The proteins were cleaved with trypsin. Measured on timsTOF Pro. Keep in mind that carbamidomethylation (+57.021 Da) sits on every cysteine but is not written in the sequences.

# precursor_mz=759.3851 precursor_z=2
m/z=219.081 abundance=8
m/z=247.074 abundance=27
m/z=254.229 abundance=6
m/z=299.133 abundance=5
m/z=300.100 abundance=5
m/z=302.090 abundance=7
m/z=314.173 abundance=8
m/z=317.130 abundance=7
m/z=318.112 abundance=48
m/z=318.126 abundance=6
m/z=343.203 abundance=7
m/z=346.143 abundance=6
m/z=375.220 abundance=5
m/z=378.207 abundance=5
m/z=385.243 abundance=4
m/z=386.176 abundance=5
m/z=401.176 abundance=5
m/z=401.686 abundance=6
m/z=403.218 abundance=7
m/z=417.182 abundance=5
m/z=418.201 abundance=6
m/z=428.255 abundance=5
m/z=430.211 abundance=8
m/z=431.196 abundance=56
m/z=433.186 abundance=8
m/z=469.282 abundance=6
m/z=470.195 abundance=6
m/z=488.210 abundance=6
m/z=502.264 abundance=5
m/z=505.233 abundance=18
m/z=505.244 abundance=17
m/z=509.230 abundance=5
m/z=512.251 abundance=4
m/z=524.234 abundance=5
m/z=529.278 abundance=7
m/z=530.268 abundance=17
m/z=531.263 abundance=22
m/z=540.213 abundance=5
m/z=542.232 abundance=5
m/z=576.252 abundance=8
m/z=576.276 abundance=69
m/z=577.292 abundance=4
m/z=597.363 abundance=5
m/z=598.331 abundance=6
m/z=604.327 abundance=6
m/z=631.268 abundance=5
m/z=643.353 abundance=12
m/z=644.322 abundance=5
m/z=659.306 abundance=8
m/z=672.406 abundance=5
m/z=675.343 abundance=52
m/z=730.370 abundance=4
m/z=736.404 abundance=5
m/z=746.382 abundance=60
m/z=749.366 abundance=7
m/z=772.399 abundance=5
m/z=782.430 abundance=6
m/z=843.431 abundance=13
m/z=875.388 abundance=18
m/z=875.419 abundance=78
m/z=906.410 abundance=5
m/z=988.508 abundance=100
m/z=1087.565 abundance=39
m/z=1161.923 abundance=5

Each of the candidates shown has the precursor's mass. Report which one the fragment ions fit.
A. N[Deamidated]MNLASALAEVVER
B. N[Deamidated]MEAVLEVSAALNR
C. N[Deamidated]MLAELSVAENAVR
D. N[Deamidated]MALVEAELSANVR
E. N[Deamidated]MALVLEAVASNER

Best fit: E

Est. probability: 99%
Peak assignments: 219.081 a2+, 247.074 b2+, 300.100 b3-H2O+, 314.173 internal LEA, 318.112 b3+, 401.176 y3-NH3+, 418.201 y3+, 431.196 b4+, 488.210 y4-NH3+, 505.233 y4+, 512.251 b5-H2O+, 530.268 b5+, 576.276 y5+, 643.353 b6+, 675.343 y6+, 746.382 y7+, 772.399 b7+, 843.431 b8+, 875.419 y8+, 988.508 y9+, 1087.565 y10+